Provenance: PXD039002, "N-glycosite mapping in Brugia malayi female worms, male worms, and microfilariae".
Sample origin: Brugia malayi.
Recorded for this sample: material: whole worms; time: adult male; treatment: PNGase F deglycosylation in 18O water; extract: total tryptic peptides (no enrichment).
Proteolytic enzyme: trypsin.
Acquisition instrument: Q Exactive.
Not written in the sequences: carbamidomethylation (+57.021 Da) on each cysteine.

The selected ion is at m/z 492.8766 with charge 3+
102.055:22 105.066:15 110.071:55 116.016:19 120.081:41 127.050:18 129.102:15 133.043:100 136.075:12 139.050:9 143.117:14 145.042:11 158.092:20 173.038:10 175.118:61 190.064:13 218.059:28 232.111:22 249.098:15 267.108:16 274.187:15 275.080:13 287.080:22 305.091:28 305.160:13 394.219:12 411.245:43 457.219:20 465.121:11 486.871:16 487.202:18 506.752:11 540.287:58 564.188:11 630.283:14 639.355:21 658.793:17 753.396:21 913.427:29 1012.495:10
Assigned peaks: 175.12 is y1 +R, 274.19 is y2 +V, 411.25 is y3 +H, 540.29 is y4 +E, 639.36 is y5 +V, 753.40 is y6 +N, 913.43 is y7 +C, 457.22 is y7++, 1012.50 is y8 +V, 506.75 is y8++, 630.28 is y10++ +SC, 658.79 is y11++ +G, 218.06 is b2 +CG, 305.09 is b3 +S, 465.12 is b4 +C, 564.19 is b5 +V, 158.09 is y1-NH3, 394.22 is y3-NH3, 287.08 is b3-H2O, 133.04 is a1, 190.06 is a2, 486.87 is parent-H2O+++, 487.20 is parent-NH3+++, 249.10 is internal-EH-H2O, 267.11 is internal-EH, 275.08 is internal-CN, 102.06 is immonium E, 110.07 is immonium H
Putative peptide: CGSCVCNVEHVR, very strong, 99%
Modified residues: only the fixed ones; Calculated mass: 1475.6068 Da; Mass error: +0.8 ppm; Intensity explained: 78%; Cleavages seen: 11 of 11; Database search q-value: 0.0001; Stretches of unproven order: none